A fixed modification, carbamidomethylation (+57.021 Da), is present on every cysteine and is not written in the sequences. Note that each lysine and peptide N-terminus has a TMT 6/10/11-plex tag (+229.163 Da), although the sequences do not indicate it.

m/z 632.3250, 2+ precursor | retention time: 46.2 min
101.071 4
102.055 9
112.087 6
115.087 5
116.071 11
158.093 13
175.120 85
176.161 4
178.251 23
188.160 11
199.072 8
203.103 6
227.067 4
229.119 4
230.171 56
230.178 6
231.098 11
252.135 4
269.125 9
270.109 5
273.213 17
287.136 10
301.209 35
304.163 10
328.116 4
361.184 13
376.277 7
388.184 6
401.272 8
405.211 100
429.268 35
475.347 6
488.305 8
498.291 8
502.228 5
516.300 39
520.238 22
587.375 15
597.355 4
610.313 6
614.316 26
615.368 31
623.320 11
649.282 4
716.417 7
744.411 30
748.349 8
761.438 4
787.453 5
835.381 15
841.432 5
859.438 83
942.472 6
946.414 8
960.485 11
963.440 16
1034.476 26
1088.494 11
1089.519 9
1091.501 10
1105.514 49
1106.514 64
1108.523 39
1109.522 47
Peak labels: 101.071 is imm. Q, 102.055 is imm. E, 112.087 is imm. R-NH3, 158.093 is y1-NH3, 175.120 is y1, 203.103 is int TE-CO, 229.119 is int VE, 230.171 is cleaved tag, 231.098 is int TE, 273.213 is a1, 287.136 is y2-NH3, 301.209 is b1, 304.163 is y2, 388.184 is y3-NH3, 401.272 is a2, 405.211 is y3, 429.268 is b2, 488.305 is a3, 498.291 is b3-H2O, 502.228 is y4-H2O, 516.300 is b3, 520.238 is y4, 587.375 is a4, 597.355 is b4-H2O, 615.368 is b4, 623.320 is p-H2O^2+, 649.282 is y5, 716.417 is a5, 744.411 is b5, 748.349 is y6, 835.381 is y7, 841.432 is b6-H2O, 859.438 is b6, 942.472 is b7-H2O, 946.414 is y8-NH3, 960.485 is b7, 963.440 is y8
Assignment: AQSVEDTER
Chance of being right: 99%
Not ruled out: none close
PTMs: only the fixed ones
Formula: C48[13C]4H87N14[15N]O21
Mass error: +3.9 ppm
Matched intensity: 64%
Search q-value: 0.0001
Residues whose order the peaks leave open: none

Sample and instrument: The sample originates from Desulfitobacterium hafniense DCB-2. Experimental condition: strain: DCB-2; material: cells; extract: OFF-Gel peptide fraction; fraction: 01. Cleavage enzyme: trypsin. Instrument used: Orbitrap Fusion Lumos. Fragmentation used: HCD.